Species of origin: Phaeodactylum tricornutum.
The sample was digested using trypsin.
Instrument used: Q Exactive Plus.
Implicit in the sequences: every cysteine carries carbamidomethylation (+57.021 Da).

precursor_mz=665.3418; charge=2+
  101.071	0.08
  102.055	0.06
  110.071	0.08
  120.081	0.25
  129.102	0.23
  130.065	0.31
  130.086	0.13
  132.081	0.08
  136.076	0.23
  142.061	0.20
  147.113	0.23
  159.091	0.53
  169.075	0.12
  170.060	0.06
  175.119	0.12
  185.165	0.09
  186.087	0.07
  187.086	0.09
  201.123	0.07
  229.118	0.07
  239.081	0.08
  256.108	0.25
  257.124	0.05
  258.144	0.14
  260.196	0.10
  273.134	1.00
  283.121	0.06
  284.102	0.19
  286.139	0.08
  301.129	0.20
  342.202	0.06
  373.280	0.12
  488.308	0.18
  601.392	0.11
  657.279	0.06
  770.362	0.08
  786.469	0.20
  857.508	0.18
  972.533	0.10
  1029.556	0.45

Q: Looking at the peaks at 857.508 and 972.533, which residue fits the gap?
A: Observed difference: 115.025. Matching residue: aspartate (D). Residue mass: 115.027.

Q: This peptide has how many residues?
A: Residues: 12.

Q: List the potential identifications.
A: NWGDAGQIDLLK
Estimated confidence: confident, 99%
Competing matches: nothing close

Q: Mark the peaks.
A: 147.113: y1; 260.196: y2; 373.280: y3; 488.308: y4; 601.392: y5; 786.469: y7; 857.508: y8; 972.533: y9; 1029.556: y10; 301.129: b2; 129.102: y1-H2O; 130.086: y1-NH3; 283.121: b2-H2O; 284.102: b2-NH3; 273.134: a2; 186.087: internal GQ; 201.123: internal ID-CO; 229.118: internal ID; 257.124: internal AGQ; 342.202: internal IDL; 101.071: imm(Q); 159.091: imm(W)

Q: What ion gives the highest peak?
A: It is a2 at m/z 273.134: the first 2 residues (NW), charge 1+, minus CO.

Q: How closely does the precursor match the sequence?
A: Error -2.6 ppm vs. calculated m/z 665.3435.